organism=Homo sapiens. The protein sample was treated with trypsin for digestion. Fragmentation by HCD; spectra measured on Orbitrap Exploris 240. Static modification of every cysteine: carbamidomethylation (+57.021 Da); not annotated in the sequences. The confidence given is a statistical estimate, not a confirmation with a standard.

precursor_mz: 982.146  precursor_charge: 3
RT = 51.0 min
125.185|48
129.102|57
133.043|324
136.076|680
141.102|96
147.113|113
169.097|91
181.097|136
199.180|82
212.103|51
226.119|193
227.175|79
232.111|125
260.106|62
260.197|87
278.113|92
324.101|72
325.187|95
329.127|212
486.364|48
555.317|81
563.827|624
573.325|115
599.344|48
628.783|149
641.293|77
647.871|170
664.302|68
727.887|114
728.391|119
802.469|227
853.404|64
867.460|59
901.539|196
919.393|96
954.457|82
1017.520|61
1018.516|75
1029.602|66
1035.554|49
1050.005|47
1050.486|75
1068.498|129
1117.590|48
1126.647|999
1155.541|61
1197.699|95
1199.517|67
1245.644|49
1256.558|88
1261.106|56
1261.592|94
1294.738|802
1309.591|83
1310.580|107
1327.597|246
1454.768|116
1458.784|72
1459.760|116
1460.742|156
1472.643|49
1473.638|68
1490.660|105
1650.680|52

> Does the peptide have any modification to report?
No.

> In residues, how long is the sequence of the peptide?
Length: 29 residues.

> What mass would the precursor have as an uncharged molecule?
By the relation M = (m/z − 1.00728) × 3, M is 2943.416 Da.

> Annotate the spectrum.
* 129.102 = y(1)-H2O
* 133.043 = C(cam) immonium
* 136.076 = Y immonium
* 141.102 = int. PA-CO
* 147.113 = y(1)
* 169.097 = int. PA
* 199.180 = a(2)
* 212.103 = int. PN
* 226.119 = int. PQ
* 227.175 = b(2)
* 260.106 = int. MGA
* 260.197 = y(2)
* 324.101 = int. YC
* 325.187 = int. PQV
* 329.127 = int. CPA
* 486.364 = y(4)
* 555.317 = y(10)-NH3++
* 563.827 = y(10)++
* 599.344 = y(11)++
* 641.293 = int. PQVSND
* 647.871 = y(12)++
* 727.887 = y(13)++
* 728.391 = y(13)++ isotope
* 802.469 = y(7)
* 853.404 = b(9)
* 901.539 = y(8)
* 954.457 = b(10)
* 1029.602 = y(9)
* 1050.486 = b(12)-H2O
* 1068.498 = b(12)
* 1126.647 = y(10)
* 1256.558 = b(14)
* 1294.738 = y(12)
* 1309.591 = b(15)-H2O
* 1310.580 = b(15)-NH3
* 1327.597 = b(15)
* 1454.768 = y(13)
* 1472.643 = b(16)-H2O
* 1473.638 = b(16)-NH3
* 1490.660 = b(16)
* 1650.680 = b(17)

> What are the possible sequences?
LLEGDGGPNTGGMGAYCPAPQVSNDLLLK
Confidence in the match: firm, 99%

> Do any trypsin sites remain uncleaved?
None present.

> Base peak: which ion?
For m/z 1126.647, the assignment is y(10): the last 10 residues (PQVSNDLLLK), charge 1+.

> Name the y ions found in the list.
y1, y2, y4, y7, y8, y9, y10, y11, y12 and y13.